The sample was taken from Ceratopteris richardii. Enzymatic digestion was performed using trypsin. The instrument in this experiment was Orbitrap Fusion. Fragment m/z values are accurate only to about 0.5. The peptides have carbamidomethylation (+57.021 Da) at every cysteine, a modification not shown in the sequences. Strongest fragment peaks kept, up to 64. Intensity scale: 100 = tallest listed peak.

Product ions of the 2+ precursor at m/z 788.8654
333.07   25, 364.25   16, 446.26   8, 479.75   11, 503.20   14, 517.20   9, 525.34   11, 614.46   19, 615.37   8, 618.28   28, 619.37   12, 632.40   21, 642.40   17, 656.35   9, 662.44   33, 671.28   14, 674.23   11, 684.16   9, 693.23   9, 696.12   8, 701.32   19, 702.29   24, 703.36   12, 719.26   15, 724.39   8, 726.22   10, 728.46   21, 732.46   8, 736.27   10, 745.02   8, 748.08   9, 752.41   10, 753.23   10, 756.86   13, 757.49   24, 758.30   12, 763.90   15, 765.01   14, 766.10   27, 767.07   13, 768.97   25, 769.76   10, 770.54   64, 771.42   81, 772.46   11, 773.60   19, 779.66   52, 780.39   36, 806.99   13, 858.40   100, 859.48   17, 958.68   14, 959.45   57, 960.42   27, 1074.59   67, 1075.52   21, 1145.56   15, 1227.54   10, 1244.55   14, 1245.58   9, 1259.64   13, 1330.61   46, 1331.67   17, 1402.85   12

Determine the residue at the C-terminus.
Arginine, written R.

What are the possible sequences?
{"VM[Oxidation]ANADTPEDAISAR": "very high, 99%"}

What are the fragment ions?
333.07 → y3
446.26 → y4
503.20 → b5
517.20 → y5
618.28 → b6
619.37 → b6+i
632.40 → y6
701.32 → b7-H2O
702.29 → b7-NH3
703.36 → b7-NH3+i
719.26 → b7
779.66 → precursor-H2O^2
858.40 → y8
859.48 → y8+i
959.45 → y9
960.42 → y9+i
1074.59 → y10
1075.52 → y10+i
1145.56 → y11
1227.54 → b12-NH3
1244.55 → b12
1245.58 → b12+i
1259.64 → y12
1330.61 → y13

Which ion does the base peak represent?
The ion y8 accounts for m/z 858.40: the last 8 residues (PEDAISAR), charge 1+.

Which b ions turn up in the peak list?
b5, b6, b7 and b12.

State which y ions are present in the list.
y3, y4, y5, y6, y8, y9, y10, y11, y12 and y13.

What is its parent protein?
Pyruvate, phosphate dikinase (KP509_21G000900, A0A8T2S8S2), residues 620 to 634.